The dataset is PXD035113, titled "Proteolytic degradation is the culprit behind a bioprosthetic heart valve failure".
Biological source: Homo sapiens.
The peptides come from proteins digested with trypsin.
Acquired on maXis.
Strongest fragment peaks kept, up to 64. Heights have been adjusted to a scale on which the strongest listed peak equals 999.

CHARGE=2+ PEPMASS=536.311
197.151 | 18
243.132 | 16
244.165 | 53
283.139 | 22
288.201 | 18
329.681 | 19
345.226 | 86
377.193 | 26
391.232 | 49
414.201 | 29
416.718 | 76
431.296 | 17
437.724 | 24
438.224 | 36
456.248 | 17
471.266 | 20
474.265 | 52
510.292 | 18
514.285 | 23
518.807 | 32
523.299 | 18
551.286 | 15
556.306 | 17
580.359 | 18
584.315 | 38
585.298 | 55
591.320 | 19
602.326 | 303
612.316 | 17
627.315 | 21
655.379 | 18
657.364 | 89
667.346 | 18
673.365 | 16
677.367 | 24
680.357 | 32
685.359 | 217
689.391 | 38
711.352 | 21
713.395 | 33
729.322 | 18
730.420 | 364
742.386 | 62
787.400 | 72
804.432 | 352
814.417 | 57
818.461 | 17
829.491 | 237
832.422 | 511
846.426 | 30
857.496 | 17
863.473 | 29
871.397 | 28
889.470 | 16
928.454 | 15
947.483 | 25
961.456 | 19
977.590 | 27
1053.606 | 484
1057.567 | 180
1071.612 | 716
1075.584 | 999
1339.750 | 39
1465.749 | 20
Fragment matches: 288.20 y2 +LR, 345.23 y3 +G, 474.27 y4 +E, 602.33 y5 +Q, 730.42 y6 +K, 829.49 y7 +V, 243.13 b2 +EL, 456.25 y4-H2O, 584.32 y5-H2O, 585.30 y5-NH3, 713.40 y6-NH3, 1071.61 prec
Ranked matches:
* ELVKQEGLR (firm)
Molecular formula: C46H82N14O15 | Calculated monoisotopic mass: 1070.6084 Da | Explained intensity: 32% | Bonds covered: 6 of 8 | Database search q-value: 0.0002 | Source protein: Phospholipid transfer protein (PLTP, P55058) | Position in protein: 32-40 | Taxon: Homo sapiens | Precursor neutral mass: 1070.607 Da | Cleavage: one end was not made by the enzyme